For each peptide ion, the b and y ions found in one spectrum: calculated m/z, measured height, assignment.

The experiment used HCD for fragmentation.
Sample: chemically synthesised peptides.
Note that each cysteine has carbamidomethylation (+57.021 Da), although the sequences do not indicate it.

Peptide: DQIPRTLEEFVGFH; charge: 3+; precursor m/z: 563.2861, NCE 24
156.08 : 7 [y1]
244.09 : 50 [b2]
303.15 : 1 [y2]
303.66 : 1 [y5^2+]
357.18 : 9 [b3]
360.17 : 8 [y3]
459.24 : 6 [y4]
541.78 : 2 [b9^2+]
606.30 : 5 [y5]
617.81 : 1 [y10^2+]
666.34 : 100 [y11^2+]
722.88 : 39 [y12^2+]
735.35 : 4 [y6]
864.39 : 3 [y7]
953.51 : 1 [b8]
1082.55 : 2 [b9]

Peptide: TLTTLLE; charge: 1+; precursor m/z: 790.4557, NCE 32
148.06 : 4 [y1]
215.14 : 100 [b2]
261.14 : 40 [y2]
316.19 : 57 [b3]
374.23 : 8 [y3]
417.23 : 29 [b4]
475.28 : 5 [y4]
530.32 : 32 [b5]
576.32 : 1 [y5]
643.40 : 6 [b6]

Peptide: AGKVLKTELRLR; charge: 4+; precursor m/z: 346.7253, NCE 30
129.07 : 2 [b2]
175.12 : 9 [y1]
257.16 : 5 [b3]
279.20 : 34 [y4^2+]
343.72 : 7 [y5^2+]
356.23 : 10 [b4]
394.24 : 43 [y6^2+]
419.28 : 7 [y10^3+]
438.29 : 28 [y11^3+]
458.29 : 42 [y7^2+]
514.83 : 70 [y8^2+]
564.37 : 100 [y9^2+]
787.48 : 4 [y6]

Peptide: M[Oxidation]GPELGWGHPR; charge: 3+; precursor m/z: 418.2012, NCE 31
175.12 : 17 [y1]
205.06 : 11 [b2]
205.12 : 12 [y3^2+]
233.63 : 14 [y4^2+]
272.17 : 87 [y2]
302.12 : 2 [b3]
326.67 : 9 [y5^2+]
355.18 : 21 [y6^2+]
409.23 : 24 [y3]
411.72 : 13 [y7^2+]
431.16 : 6 [b4]
466.25 : 100 [y4]
476.24 : 5 [y8^2+]
524.77 : 10 [y9^2+]
553.28 : 4 [y10^2+]
652.33 : 26 [y5]
709.35 : 58 [y6]
822.44 : 28 [y7]
844.37 : 2 [b8]
951.48 : 9 [y8]

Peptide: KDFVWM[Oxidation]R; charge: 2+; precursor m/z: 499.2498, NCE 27
175.12 : 9 [y1]
244.13 : 23 [b2]
322.15 : 5 [y2]
377.69 : 3 [y5^2+]
391.20 : 11 [b3]
508.23 : 45 [y3]
607.30 : 30 [y4]
676.35 : 3 [b5]
754.37 : 65 [y5]
869.40 : 100 [y6]

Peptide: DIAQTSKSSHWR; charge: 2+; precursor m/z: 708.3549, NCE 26
229.12 : 20 [b2]
558.78 : 20 [y9^2+]
594.30 : 100 [y10^2+]
650.84 : 40 [y11^2+]
672.32 : 40 [y5]
887.45 : 40 [y7]
988.50 : 80 [y8]

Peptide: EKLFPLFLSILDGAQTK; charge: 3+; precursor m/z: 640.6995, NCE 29
147.11 : 2 [y1]
248.16 : 5 [y2]
258.14 : 2 [b2]
364.72 : 2 [b6^2+]
366.70 : 8 [y7^2+]
371.23 : 3 [b3]
376.22 : 3 [y3]
423.24 : 1 [y8^2+]
438.25 : 6 [b7^2+]
447.26 : 4 [y4]
494.80 : 4 [b8^2+]
504.28 : 14 [y5]
518.30 : 11 [b4]
538.31 : 5 [b9^2+]
615.35 : 2 [b5]
619.30 : 100 [y6]
701.90 : 2 [y13^2+]
728.43 : 15 [b6]
732.39 : 97 [y7]
845.47 : 14 [y8]
875.50 : 20 [b7]
932.50 : 29 [y9]
988.59 : 5 [b8]
1045.59 : 5 [y10]
1075.62 : 13 [b9]
1188.70 : 9 [b10]
1192.66 : 1 [y11]

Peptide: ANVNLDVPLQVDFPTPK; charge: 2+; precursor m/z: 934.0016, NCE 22
186.09 : 8 [b2]
244.17 : 5 [y2]
285.16 : 7 [b3]
399.20 : 8 [b4]
442.27 : 6 [y4]
512.28 : 18 [b5]
589.33 : 6 [y5]
627.31 : 16 [b6]
704.36 : 6 [y6]
726.38 : 43 [b7]
791.93 : 3 [y14^2+]
803.43 : 5 [y7]
841.46 : 4 [y15^2+]
931.49 : 3 [y8]
936.51 : 1 [b9]
1044.57 : 2 [y9]
1064.57 : 2 [b10]
1141.63 : 100 [y10]
1163.64 : 3 [b11]
1240.69 : 13 [y11]
1278.67 : 2 [b12]
1355.72 : 23 [y12]
1425.74 : 2 [b13]
1468.80 : 6 [y13]
1582.85 : 4 [y14]

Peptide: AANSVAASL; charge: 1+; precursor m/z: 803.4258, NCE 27
143.08 : 5 [b2]
219.13 : 10 [y2]
257.12 : 26 [b3]
290.17 : 5 [y3]
344.16 : 48 [b4]
361.21 : 10 [y4]
443.22 : 100 [b5]
460.28 : 15 [y5]
514.26 : 95 [b6]
547.31 : 7 [y6]
585.30 : 69 [b7]
661.35 : 5 [y7]
672.33 : 38 [b8]